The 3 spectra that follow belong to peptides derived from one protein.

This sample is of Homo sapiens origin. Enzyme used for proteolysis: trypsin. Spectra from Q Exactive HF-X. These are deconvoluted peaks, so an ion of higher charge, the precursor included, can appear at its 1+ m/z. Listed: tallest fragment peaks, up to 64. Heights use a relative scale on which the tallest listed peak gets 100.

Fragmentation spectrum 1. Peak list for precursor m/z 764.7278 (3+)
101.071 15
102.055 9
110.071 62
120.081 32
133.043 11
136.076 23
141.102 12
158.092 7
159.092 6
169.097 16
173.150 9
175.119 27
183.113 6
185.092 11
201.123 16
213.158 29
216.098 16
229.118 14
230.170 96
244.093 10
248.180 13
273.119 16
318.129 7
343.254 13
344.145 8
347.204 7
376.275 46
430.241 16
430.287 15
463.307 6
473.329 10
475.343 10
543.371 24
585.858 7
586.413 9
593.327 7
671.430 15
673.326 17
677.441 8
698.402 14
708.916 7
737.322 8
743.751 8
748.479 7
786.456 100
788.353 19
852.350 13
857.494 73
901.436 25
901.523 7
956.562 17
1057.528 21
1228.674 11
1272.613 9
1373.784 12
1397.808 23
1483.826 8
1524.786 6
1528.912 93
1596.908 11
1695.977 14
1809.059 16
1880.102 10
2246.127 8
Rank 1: [TMT6plex]-LSLQDAVSQGVIDQDM[Oxidation]ATR [0.99]
Peak labels:
101.071 15 imm Q
102.055 9 unknown
110.071 62 unknown
120.081 32 unknown
133.043 11 unknown
136.076 23 unknown
141.102 12 unknown
158.092 7 y1-NH3
159.092 6 unknown
169.097 16 unknown
173.150 9 unknown
175.119 27 y1
183.113 6 unknown
185.092 11 unknown
201.123 16 unknown
213.158 29 unknown
216.098 16 unknown
229.118 14 unknown
230.170 96 cleaved tag
244.093 10 unknown
248.180 13 unknown
273.119 16 int. SQG
318.129 7 unknown
343.254 13 b1
344.145 8 unknown
347.204 7 y3
376.275 46 unknown
430.241 16 y4-CH4SO
430.287 15 b2
463.307 6 unknown
473.329 10 unknown
475.343 10 unknown
543.371 24 b3
585.858 7 unknown
586.413 9 unknown
593.327 7 unknown
671.430 15 b4
673.326 17 y6-CH4SO
677.441 8 unknown
698.402 14 unknown
708.916 7 unknown
737.322 8 y6
743.751 8 unknown
748.479 7 unknown
786.456 100 b5
788.353 19 y7-CH4SO
852.350 13 y7
857.494 73 b6
901.436 25 y8-CH4SO
901.523 7 unknown
956.562 17 b7
1057.528 21 y10-CH4SO
1228.674 11 b10
1272.613 9 y12-CH4SO
1373.784 12 unknown
1397.808 23 unknown
1483.826 8 unknown
1524.786 6 unknown
1528.912 93 unknown
1596.908 11 unknown
1695.977 14 unknown
1809.059 16 unknown
1880.102 10 unknown
2246.127 8 unknown

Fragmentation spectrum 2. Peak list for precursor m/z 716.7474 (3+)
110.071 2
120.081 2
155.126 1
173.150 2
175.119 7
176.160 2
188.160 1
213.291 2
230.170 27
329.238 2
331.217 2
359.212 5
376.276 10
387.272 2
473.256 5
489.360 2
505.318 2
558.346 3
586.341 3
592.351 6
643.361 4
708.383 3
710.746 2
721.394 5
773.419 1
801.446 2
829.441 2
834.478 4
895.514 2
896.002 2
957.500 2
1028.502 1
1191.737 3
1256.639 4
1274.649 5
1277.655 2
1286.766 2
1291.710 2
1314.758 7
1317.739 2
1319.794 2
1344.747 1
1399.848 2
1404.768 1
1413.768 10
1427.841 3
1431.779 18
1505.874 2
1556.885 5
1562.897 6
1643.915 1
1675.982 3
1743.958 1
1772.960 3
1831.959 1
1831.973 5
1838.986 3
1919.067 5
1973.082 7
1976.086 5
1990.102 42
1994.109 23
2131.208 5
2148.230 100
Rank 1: [TMT6plex]-ENLGWQK[TMT6plex]LESEK[TMT6plex] [0.99]
Peak labels:
110.071 2 unknown
120.081 2 unknown
155.126 1 unknown
173.150 2 unknown
175.119 7 unknown
176.160 2 unknown
188.160 1 unknown
213.291 2 unknown
230.170 27 cleaved tag
329.238 2 unknown
331.217 2 a1
359.212 5 b1
376.276 10 y1
387.272 2 unknown
473.256 5 b2
489.360 2 unknown
505.318 2 y2
558.346 3 a3
586.341 3 b3
592.351 6 y3
643.361 4 b4
708.383 3 unknown
710.746 2 prec-H2O³⁺
721.394 5 y4
773.419 1 unknown
801.446 2 a5
829.441 2 b5
834.478 4 y5
895.514 2 y11²⁺
896.002 2 unknown
957.500 2 b6
1028.502 1 unknown
1191.737 3 y6
1256.639 4 unknown
1274.649 5 unknown
1277.655 2 unknown
1286.766 2 a7
1291.710 2 unknown
1314.758 7 b7
1317.739 2 unknown
1319.794 2 y7
1344.747 1 unknown
1399.848 2 a8
1404.768 1 unknown
1413.768 10 unknown
1427.841 3 b8
1431.779 18 unknown
1505.874 2 y8
1556.885 5 b9
1562.897 6 y9
1643.915 1 b10
1675.982 3 y10
1743.958 1 unknown
1772.960 3 b11
1831.959 1 unknown
1831.973 5 unknown
1838.986 3 unknown
1919.067 5 unknown
1973.082 7 unknown
1976.086 5 unknown
1990.102 42 unknown
1994.109 23 unknown
2131.208 5 unknown
2148.230 100 prec

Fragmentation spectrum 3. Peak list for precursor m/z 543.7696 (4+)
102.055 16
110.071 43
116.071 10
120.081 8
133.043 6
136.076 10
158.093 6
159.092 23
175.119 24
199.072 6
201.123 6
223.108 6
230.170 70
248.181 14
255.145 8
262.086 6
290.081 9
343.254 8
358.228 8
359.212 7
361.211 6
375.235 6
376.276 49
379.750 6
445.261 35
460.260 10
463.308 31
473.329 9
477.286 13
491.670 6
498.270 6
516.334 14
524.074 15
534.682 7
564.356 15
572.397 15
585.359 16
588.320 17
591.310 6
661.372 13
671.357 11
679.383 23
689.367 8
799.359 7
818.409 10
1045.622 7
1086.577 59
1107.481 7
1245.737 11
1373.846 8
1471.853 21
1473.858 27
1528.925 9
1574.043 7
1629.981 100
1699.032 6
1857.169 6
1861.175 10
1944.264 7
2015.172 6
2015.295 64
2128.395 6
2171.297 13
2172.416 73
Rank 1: [TMT6plex]-ETQTEC[Carbamidomethyl]EWTVDTSK[TMT6plex] [0.99]
Peak labels:
102.055 16 imm E
110.071 43 unknown
116.071 10 unknown
120.081 8 unknown
133.043 6 imm C(cam)
136.076 10 unknown
158.093 6 unknown
159.092 23 imm W
175.119 24 unknown
199.072 6 unknown
201.123 6 unknown
223.108 6 unknown
230.170 70 cleaved tag
248.181 14 unknown
255.145 8 unknown
262.086 6 unknown
290.081 9 unknown
343.254 8 unknown
358.228 8 unknown
359.212 7 b1
361.211 6 unknown
375.235 6 unknown
376.276 49 y1
379.750 6 unknown
445.261 35 unknown
460.260 10 b2
463.308 31 y2
473.329 9 unknown
477.286 13 unknown
491.670 6 unknown
498.270 6 unknown
516.334 14 unknown
524.074 15 unknown
534.682 7 unknown
564.356 15 y3
572.397 15 unknown
585.359 16 unknown
588.320 17 b3
591.310 6 unknown
661.372 13 y4-H2O
671.357 11 b4-H2O
679.383 23 y4
689.367 8 b4
799.359 7 unknown
818.409 10 b5
1045.622 7 unknown
1086.577 59 unknown
1107.481 7 b7
1245.737 11 unknown
1373.846 8 unknown
1471.853 21 unknown
1473.858 27 unknown
1528.925 9 unknown
1574.043 7 unknown
1629.981 100 unknown
1699.032 6 unknown
1857.169 6 unknown
1861.175 10 unknown
1944.264 7 unknown
2015.172 6 unknown
2015.295 64 unknown
2128.395 6 unknown
2171.297 13 unknown
2172.416 73 unknown

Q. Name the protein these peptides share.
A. Desmoplakin (DSP, P15924).